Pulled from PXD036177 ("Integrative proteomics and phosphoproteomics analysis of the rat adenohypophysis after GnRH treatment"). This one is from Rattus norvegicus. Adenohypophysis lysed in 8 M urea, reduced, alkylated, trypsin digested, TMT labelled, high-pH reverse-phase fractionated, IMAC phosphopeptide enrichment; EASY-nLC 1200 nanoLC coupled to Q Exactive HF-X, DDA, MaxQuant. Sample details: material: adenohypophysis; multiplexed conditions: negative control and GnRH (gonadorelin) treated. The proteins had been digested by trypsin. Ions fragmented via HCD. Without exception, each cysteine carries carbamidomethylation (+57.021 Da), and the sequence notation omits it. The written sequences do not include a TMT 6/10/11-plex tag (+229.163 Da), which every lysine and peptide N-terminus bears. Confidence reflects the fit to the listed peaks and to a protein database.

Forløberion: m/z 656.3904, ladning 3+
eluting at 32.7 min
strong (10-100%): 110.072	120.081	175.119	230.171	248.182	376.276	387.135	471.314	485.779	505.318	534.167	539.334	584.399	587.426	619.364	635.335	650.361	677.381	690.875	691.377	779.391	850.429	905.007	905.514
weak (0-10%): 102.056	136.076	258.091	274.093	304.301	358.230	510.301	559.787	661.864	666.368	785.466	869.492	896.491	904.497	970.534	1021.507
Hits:
#1 KPSPEFSQPLK + a sodium ion in place of a proton (+21.982 Da) (site open) (prob. 35%)
#2 something else (prob. 65%)
Marked peaks: whole tag (230.171); y(1) (376.276); b(8) 2+ (691.377); y(10) 2+ (690.875); b(1) (587.426); Imm-F (120.081); b(5) 2+ (510.301)